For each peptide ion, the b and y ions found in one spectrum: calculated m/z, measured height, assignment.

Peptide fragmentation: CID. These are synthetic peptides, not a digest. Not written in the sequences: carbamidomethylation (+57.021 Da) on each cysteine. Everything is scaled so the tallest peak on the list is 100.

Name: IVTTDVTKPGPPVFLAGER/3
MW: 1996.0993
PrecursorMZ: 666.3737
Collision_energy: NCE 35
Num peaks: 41
213.160 3 b2
273.156 1 y5(2+)
304.162 1 y2
314.207 2 b3
346.690 1 y6(2+)
361.183 1 y3
396.224 1 y7(2+)
415.255 1 b4
429.750 1 b8(2+)
432.220 1 y4
444.751 1 y8(2+)
493.277 2 y9(2+)
506.787 1 b10(2+)
521.788 1 y10(2+)
530.282 4 b5
545.304 1 y5
555.314 1 b11(2+)
570.314 10 y11(2+)
603.840 1 b12(2+)
629.350 5 b6
634.362 9 y12(2+)
653.374 1 b13(2+)
684.885 21 y13(2+)
692.373 2 y6
726.909 1 b14(2+)
730.398 2 b7
783.451 1 b15(2+)
818.969 1 b16(2+)
842.457 19 y16(2+)
847.480 1 b17(2+)
858.493 4 b8
888.494 1 y8
892.981 100 y17(2+)
912.001 1 b18(2+)
985.547 1 y9
1012.567 1 b10
1042.568 1 y10
1109.620 1 b11
1139.621 2 y11
1305.741 1 b13
1565.894 1 b15

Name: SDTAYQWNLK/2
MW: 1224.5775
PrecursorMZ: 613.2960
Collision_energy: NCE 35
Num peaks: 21
203.066 3 b2
260.197 6 y2
304.114 11 b3
344.692 1 y5(2+)
374.240 21 y3
375.151 15 b4
426.224 5 y6(2+)
461.743 1 y7(2+)
512.267 53 y8(2+)
538.214 27 b5
560.319 56 y4
569.780 2 y9(2+)
666.273 20 b6
688.378 61 y5
851.441 100 y6
852.352 50 b7
922.478 31 y7
966.395 6 b8
1023.526 14 y8
1079.479 14 b9
1138.553 1 y9

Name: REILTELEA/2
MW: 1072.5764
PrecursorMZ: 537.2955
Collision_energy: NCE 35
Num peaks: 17
219.098 5 y2
286.151 1 b2
307.187 1 b5(2+)
332.182 3 y3
371.708 1 b6(2+)
399.235 2 b3
428.250 15 b7(2+)
461.224 3 y4
492.772 100 b8(2+)
512.319 4 b4
562.272 4 y5
613.367 5 b5
675.356 1 y6
742.409 9 b6
788.440 1 y7
855.493 19 b7
984.536 2 b8